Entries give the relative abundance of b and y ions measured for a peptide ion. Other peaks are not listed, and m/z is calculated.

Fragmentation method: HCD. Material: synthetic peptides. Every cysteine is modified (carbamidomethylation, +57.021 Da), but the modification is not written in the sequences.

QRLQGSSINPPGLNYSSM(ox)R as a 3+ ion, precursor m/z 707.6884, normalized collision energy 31
1) 175.119 ... 0.05 [y1]
2) 285.167 ... 0.01 [b2]
3) 335.685 ... 0.01 [b6^2+]
4) 379.201 ... 0.02 [b7^2+]
5) 398.251 ... 0.01 [b3]
6) 409.186 ... 0.01 [y3]
7) 435.743 ... 0.01 [b8^2+]
8) 472.219 ... 0.01 [y8^2+]
9) 492.765 ... 0.04 [b9^2+]
10) 496.218 ... 0.05 [y4]
11) 520.745 ... 0.14 [y9^2+]
12) 526.310 ... 0.04 [b4]
13) 541.291 ... 0.03 [b10^2+]
14) 569.271 ... 1.00 [y10^2+]
15) 583.331 ... 0.03 [b5]
16) 589.817 ... 0.01 [b11^2+]
17) 626.293 ... 0.02 [y11^2+]
18) 659.282 ... 0.05 [y5]
19) 670.363 ... 0.04 [b6]
20) 757.395 ... 0.23 [b7]
21) 773.325 ... 0.07 [y6]
22) 870.479 ... 0.19 [b8]
23) 886.409 ... 0.03 [y7]
24) 943.430 ... 0.08 [y8]
25) 984.522 ... 0.54 [b9]
26) 1040.483 ... 0.30 [y9]
27) 1137.536 ... 0.16 [y10]
28) 1251.579 ... 0.02 [y11]

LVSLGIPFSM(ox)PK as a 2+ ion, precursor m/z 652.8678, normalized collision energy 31
1) 147.113 ... 0.15 [y1]
2) 213.160 ... 0.30 [b2]
3) 300.192 ... 0.16 [b3]
4) 391.201 ... 0.05 [y3]
5) 470.297 ... 0.08 [b5]
6) 722.354 ... 1.00 [y6]
7) 835.438 ... 0.11 [y7]
8) 892.460 ... 0.34 [y8]
9) 1005.544 ... 0.08 [y9]
10) 1092.576 ... 0.26 [y10]

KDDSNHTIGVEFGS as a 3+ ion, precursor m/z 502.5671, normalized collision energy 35
1) 106.050 ... 1.00 [y1]
2) 163.071 ... 0.25 [y2]
3) 244.129 ... 0.03 [b2]
4) 310.140 ... 0.04 [y3]
5) 349.149 ... 0.06 [b6^2+]
6) 359.156 ... 0.02 [b3]
7) 399.672 ... 0.18 [b7^2+]
8) 456.215 ... 0.07 [b8^2+]
9) 484.725 ... 0.45 [b9^2+]
10) 534.259 ... 0.25 [b10^2+]
11) 560.231 ... 0.02 [b5]
12) 598.781 ... 0.31 [b11^2+]
13) 672.315 ... 0.06 [b12^2+]
14) 697.290 ... 0.04 [b6]
15) 798.338 ... 0.05 [b7]
16) 911.422 ... 0.05 [b8]
17) 968.443 ... 0.05 [b9]
18) 1067.512 ... 0.04 [b10]
19) 1196.554 ... 0.03 [b11]

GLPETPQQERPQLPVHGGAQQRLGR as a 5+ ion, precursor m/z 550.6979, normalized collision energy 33
1) 171.113 ... 0.18 [b2]
2) 175.119 ... 0.08 [y1]
3) 232.140 ... 0.03 [y2]
4) 268.166 ... 0.03 [b3]
5) 345.224 ... 0.02 [y3]
6) 360.532 ... 0.47 [y10^3+]
7) 397.208 ... 0.01 [b4]
8) 425.906 ... 0.17 [y12^3+]
9) 443.254 ... 0.08 [y8^2+]
10) 463.600 ... 0.02 [y13^3+]
11) 471.765 ... 0.61 [y9^2+]
12) 498.256 ... 0.02 [b5]
13) 538.638 ... 0.02 [y15^3+]
14) 540.294 ... 0.66 [y10^2+]
15) 589.829 ... 0.32 [y11^2+]
16) 590.671 ... 0.06 [y16^3+]
17) 633.685 ... 0.12 [y17^3+]
18) 638.355 ... 0.40 [y12^2+]
19) 641.334 ... 0.14 [b18^3+]
20) 676.372 ... 0.31 [y18^3+]
21) 694.897 ... 0.03 [y13^2+]
22) 719.058 ... 0.30 [y19^3+]
23) 751.409 ... 1.00 [y20^3+]
24) 785.091 ... 0.34 [y21^3+]
25) 786.412 ... 0.03 [b14^2+]
26) 807.453 ... 0.05 [y15^2+]
27) 828.106 ... 0.15 [y22^3+]
28) 860.456 ... 0.08 [y23^3+]

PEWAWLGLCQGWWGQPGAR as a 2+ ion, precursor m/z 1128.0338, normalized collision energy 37
1) 175.119 ... 0.13 [y1]
2) 227.103 ... 1.00 [b2]
3) 400.230 ... 0.88 [y4]
4) 413.182 ... 0.79 [b3]
5) 484.219 ... 0.56 [b4]
6) 585.310 ... 0.27 [y6]
7) 670.298 ... 0.11 [b5]
8) 771.390 ... 0.31 [y7]
9) 957.469 ... 0.08 [y8]
10) 1014.490 ... 0.24 [y9]
11) 1142.549 ... 0.10 [y10]
12) 1302.580 ... 0.44 [y11]
13) 1415.664 ... 0.10 [y12]
14) 1472.685 ... 0.99 [y13]
15) 1585.769 ... 0.53 [y14]
16) 1771.849 ... 0.14 [y15]
17) 1842.886 ... 0.09 [y16]

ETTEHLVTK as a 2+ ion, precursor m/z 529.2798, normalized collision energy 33
1) 147.113 ... 1.00 [y1]
2) 231.098 ... 0.08 [b2]
3) 248.160 ... 0.66 [y2]
4) 347.229 ... 0.12 [y3]
5) 414.235 ... 0.15 [y7^2+]
6) 464.759 ... 0.14 [y8^2+]
7) 597.372 ... 0.28 [y5]
8) 711.331 ... 0.14 [b6]
9) 726.414 ... 0.14 [y6]
10) 827.462 ... 0.38 [y7]
11) 928.510 ... 0.16 [y8]

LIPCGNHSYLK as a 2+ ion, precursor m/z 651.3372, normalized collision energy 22
1) 147.113 ... 0.01 [y1]
2) 227.175 ... 0.05 [b2]
3) 489.727 ... 0.01 [y8^2+]
4) 538.253 ... 1.00 [y9^2+]
5) 594.795 ... 0.02 [y10^2+]
6) 818.416 ... 0.01 [y7]
7) 978.446 ... 0.01 [y8]
8) 1075.499 ... 0.18 [y9]

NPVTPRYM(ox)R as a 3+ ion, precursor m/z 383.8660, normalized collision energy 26
1) 175.119 ... 0.05 [y1]
2) 212.103 ... 0.13 [b2]
3) 311.171 ... 0.02 [b3]
4) 321.163 ... 0.07 [y4^2+]
5) 322.154 ... 0.01 [y2]
6) 369.689 ... 1.00 [y5^2+]
7) 420.213 ... 0.52 [y6^2+]
8) 469.747 ... 0.57 [y7^2+]
9) 485.218 ... 0.03 [y3]
10) 509.272 ... 0.02 [b5]
11) 518.274 ... 0.33 [y8^2+]

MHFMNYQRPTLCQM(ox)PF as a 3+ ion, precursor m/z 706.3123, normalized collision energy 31
1) 166.086 ... 0.02 [y1]
2) 263.139 ... 1.00 [y2]
3) 269.107 ... 0.55 [b2]
4) 410.174 ... 0.04 [y3]
5) 416.175 ... 0.25 [b3]
6) 547.216 ... 0.03 [b4]
7) 554.744 ... 0.02 [b8^2+]
8) 653.795 ... 0.11 [b10^2+]
9) 661.258 ... 0.03 [b5]
10) 710.337 ... 0.16 [b11^2+]
11) 790.352 ... 0.15 [b12^2+]
12) 824.322 ... 0.03 [b6]
13) 854.381 ... 0.19 [b13^2+]
14) 927.899 ... 0.08 [b14^2+]
15) 952.380 ... 0.03 [b7]
16) 1108.482 ... 0.05 [b8]
17) 1419.666 ... 0.03 [b11]

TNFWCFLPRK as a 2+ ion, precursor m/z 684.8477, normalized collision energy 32
1) 147.113 ... 0.03 [y1]
2) 216.098 ... 1.00 [b2]
3) 303.214 ... 0.04 [y2]
4) 363.166 ... 0.39 [b3]
5) 400.267 ... 0.52 [y3]
6) 410.729 ... 0.05 [y6^2+]
7) 503.768 ... 0.09 [y7^2+]
8) 513.351 ... 0.22 [y4]
9) 549.246 ... 0.07 [b4]
10) 577.302 ... 0.17 [y8^2+]
11) 634.324 ... 0.05 [y9^2+]
12) 660.419 ... 0.43 [y5]
13) 709.276 ... 0.03 [b5]
14) 820.450 ... 0.96 [y6]
15) 856.345 ... 0.02 [b6]
16) 969.429 ... 0.01 [b7]
17) 1006.529 ... 0.66 [y7]
18) 1153.598 ... 0.29 [y8]
19) 1222.583 ... 0.01 [b9]
20) 1267.641 ... 0.01 [y9]

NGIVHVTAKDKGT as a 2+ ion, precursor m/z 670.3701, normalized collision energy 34
1) 120.066 ... 0.27 [y1]
2) 172.072 ... 0.55 [b2]
3) 285.156 ... 1.00 [b3]
4) 305.182 ... 0.21 [y3]
5) 384.224 ... 0.07 [b4]
6) 420.209 ... 0.10 [y4]
7) 478.762 ... 0.22 [y9^2+]
8) 521.283 ... 0.32 [b5]
9) 528.296 ... 0.18 [y10^2+]
10) 548.304 ... 0.09 [y5]
11) 582.330 ... 0.18 [b11^2+]
12) 619.341 ... 0.14 [y6]
13) 620.352 ... 0.27 [b6]
14) 720.389 ... 0.36 [y7]
15) 721.399 ... 0.14 [b7]
16) 819.457 ... 0.33 [y8]
17) 956.516 ... 0.33 [y9]
18) 1055.584 ... 0.22 [y10]

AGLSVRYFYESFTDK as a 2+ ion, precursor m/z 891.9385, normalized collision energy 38
1) 129.066 ... 0.07 [b2]
2) 147.113 ... 0.84 [y1]
3) 242.150 ... 0.12 [b3]
4) 262.140 ... 1.00 [y2]
5) 329.182 ... 0.11 [b4]
6) 363.187 ... 0.67 [y3]
7) 428.250 ... 0.04 [b5]
8) 510.256 ... 0.16 [y4]
9) 529.277 ... 0.03 [b9^2+]
10) 584.352 ... 0.33 [b6]
11) 597.288 ... 0.21 [y5]
12) 726.330 ... 0.05 [y6]
13) 747.415 ... 0.14 [b7]
14) 889.394 ... 0.05 [y7]
15) 894.483 ... 0.34 [b8]
16) 1036.462 ... 0.04 [y8]
17) 1057.547 ... 0.29 [b9]
18) 1186.589 ... 0.59 [b10]
19) 1273.621 ... 0.39 [b11]
20) 1355.627 ... 0.04 [y10]
21) 1420.690 ... 0.11 [b12]
22) 1521.737 ... 0.05 [b13]
23) 1541.727 ... 0.03 [y12]
24) 1636.764 ... 0.14 [b14]

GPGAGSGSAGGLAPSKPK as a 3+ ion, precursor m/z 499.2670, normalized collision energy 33
1) 147.113 ... 0.15 [y1]
2) 155.081 ... 0.35 [b2]
3) 212.103 ... 0.15 [b3]
4) 244.166 ... 0.33 [y2]
5) 278.676 ... 0.38 [y5^2+]
6) 283.140 ... 0.11 [b4]
7) 314.195 ... 0.12 [y6^2+]
8) 340.162 ... 0.05 [b5]
9) 372.261 ... 0.13 [y3]
10) 459.293 ... 0.08 [y4]
11) 556.345 ... 1.00 [y5]
12) 607.330 ... 0.28 [y14^2+]
13) 627.382 ... 0.34 [y6]
14) 671.360 ... 0.22 [y16^2+]
15) 699.306 ... 0.06 [b10]
16) 756.327 ... 0.38 [b11]
17) 797.488 ... 0.05 [y8]
18) 854.509 ... 0.12 [y9]
19) 869.411 ... 0.13 [b12]